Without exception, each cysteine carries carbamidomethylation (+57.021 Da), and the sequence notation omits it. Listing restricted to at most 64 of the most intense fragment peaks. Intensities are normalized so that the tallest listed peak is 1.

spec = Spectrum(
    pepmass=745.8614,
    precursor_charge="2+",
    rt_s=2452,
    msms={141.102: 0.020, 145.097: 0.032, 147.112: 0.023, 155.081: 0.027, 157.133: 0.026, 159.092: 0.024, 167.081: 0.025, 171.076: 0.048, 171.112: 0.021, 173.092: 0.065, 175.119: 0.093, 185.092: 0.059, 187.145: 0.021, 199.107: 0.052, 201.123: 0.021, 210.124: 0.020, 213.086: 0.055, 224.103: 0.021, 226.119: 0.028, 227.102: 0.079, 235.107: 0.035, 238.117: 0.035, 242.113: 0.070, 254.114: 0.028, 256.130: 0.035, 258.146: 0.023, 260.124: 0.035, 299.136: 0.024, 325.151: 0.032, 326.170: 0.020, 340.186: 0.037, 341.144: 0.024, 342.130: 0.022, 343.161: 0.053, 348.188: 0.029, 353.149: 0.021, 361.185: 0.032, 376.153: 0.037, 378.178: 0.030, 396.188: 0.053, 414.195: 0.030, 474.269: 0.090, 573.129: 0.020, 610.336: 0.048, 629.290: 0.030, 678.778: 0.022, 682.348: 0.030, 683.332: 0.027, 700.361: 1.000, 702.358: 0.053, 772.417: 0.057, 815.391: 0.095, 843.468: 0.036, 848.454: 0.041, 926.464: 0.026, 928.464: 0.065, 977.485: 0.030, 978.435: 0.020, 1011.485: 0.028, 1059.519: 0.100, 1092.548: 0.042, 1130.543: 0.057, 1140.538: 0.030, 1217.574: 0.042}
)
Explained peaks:
m/z 175.119: y1+
m/z 361.185: y3+
m/z 474.269: y4+
m/z 700.361: y6+
m/z 815.391: y7+
m/z 928.464: y8+
m/z 1059.519: y9+
m/z 1217.574: y11+
m/z 173.092: b2+
m/z 1130.543: b11+
m/z 682.348: y6-H2O+
m/z 683.332: y6-NH3+
m/z 155.081: b2-H2O+
m/z 256.130: b3-H2O+
m/z 343.161: b4-H2O+
m/z 414.195: b5-H2O+
m/z 145.097: a2+
m/z 171.112: LG internal
m/z 185.092: DP-CO internal
m/z 199.107: PE-CO internal
m/z 213.086: DP internal
m/z 227.102: PE internal
m/z 242.113: TSA-H2O internal
m/z 260.124: TSA internal
m/z 326.170: LDP internal
m/z 340.186: PEL internal
m/z 342.130: DPE internal
First choice: ATTSAMLDPELGER (prob. 99%)
PTMs: none
Molecular formula: C61H103N17O24S
Theoretical neutral mass: 1489.7083 Da
Precursor mass error: -0.0 ppm
Source protein: Homoaconitase, mitochondrial (MMYC01_206528, A0A175VYP3)
Location: 315-328
Order not fixed by the main ion series: A1-T2, S4-A5, P9-E10, G12-E13

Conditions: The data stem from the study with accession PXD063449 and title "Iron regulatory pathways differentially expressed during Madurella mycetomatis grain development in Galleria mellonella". This one is from Madurella mycetomatis. Sample details: strain: MM55; material: mycelia; treatment: iron limitation; time: 7 days; medium: iron-deplete yeast nitrogen base with glucose and glutamine, pH 6.5; extract: SDS lysate, FASP tryptic digest. The protease used was trypsin. Spectra were recorded on Q Exactive using HCD fragmentation.